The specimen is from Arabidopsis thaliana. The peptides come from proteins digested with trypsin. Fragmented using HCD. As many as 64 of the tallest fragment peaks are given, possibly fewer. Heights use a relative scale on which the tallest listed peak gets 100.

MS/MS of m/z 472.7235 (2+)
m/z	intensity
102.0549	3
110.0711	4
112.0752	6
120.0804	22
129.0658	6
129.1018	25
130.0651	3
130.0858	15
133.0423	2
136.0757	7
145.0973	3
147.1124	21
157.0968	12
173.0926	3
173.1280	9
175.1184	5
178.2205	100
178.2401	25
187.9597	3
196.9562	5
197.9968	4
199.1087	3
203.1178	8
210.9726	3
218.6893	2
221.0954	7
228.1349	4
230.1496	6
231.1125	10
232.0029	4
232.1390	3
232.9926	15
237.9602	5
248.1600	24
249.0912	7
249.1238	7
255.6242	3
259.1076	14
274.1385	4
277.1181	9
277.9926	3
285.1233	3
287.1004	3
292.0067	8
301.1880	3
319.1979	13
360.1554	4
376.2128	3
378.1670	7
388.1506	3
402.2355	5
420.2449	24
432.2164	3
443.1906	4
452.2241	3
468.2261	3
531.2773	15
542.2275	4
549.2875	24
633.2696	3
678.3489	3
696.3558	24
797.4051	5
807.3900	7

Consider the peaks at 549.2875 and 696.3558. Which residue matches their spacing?
The distance between the peaks is 147.0683, which fits the residue mass of phenylalanine (F), 147.0684.

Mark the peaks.
102.05 immonium E; 120.08 immonium F; 129.10 y1-H2O; 130.09 y1-NH3; 147.11 y1; 221.10 a2; 230.15 y2-H2O; 248.16 y2; 249.09 b2; 274.14 TAT internal; 301.19 y3-H2O; 319.20 y3; 360.16 TFE-H2O internal; 378.17 TFE internal; 402.24 y4-H2O; 420.24 y4; 531.28 y5-H2O; 549.29 y5; 678.35 y6-H2O; 696.36 y6; 797.41 y7

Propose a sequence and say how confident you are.
1) M[Oxidation]TFETATK, 0.99